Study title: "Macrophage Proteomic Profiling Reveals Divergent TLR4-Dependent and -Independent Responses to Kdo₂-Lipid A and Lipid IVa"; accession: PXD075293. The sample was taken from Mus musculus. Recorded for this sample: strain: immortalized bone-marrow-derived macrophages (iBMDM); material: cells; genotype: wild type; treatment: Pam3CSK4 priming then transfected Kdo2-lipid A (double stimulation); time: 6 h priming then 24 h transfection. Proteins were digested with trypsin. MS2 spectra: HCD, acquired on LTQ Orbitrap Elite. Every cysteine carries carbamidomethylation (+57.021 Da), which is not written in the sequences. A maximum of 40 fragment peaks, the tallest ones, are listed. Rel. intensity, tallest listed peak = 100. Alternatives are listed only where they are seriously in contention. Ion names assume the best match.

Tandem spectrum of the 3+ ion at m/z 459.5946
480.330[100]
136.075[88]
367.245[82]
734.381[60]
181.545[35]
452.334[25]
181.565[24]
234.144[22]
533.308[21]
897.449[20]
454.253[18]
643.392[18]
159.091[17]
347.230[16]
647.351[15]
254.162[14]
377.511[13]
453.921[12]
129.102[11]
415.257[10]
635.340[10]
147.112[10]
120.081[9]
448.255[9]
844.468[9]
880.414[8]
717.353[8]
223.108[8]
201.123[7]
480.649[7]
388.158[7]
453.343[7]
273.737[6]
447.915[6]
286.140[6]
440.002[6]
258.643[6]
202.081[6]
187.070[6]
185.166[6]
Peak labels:
147.11 y1
234.14 y2
347.23 y3
533.31 y4
647.35 y5
734.38 y6
897.45 y7
254.16 b2
367.25 b3
480.33 b4
643.39 b5
844.47 b7
129.10 y1-H2O
258.64 y4-NH3²⁺
717.35 y6-NH3
880.41 y7-NH3
452.33 a4
453.92 parent-NH3³⁺
201.12 LS internal
202.08 SN internal
136.08 immonium Y
159.09 immonium W
454.25 parent-NH3³⁺ M+1
Top hit: RPILYSNWLSK
Posterior probability: 99%
Modified residues: none | Formula: C65H101N17O16 | Monoisotopic mass: 1375.7612 Da | Share of listed intensity explained: 77% | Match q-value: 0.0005 | From protein: Cytoplasmic dynein 1 heavy chain 1 (Dync1h1, Q9JHU4) | Position in protein: 2867-2877 | Protein's organism: Mus musculus | Observed mass: 1375.762 Da | Order not shown by the fragments: R1-P2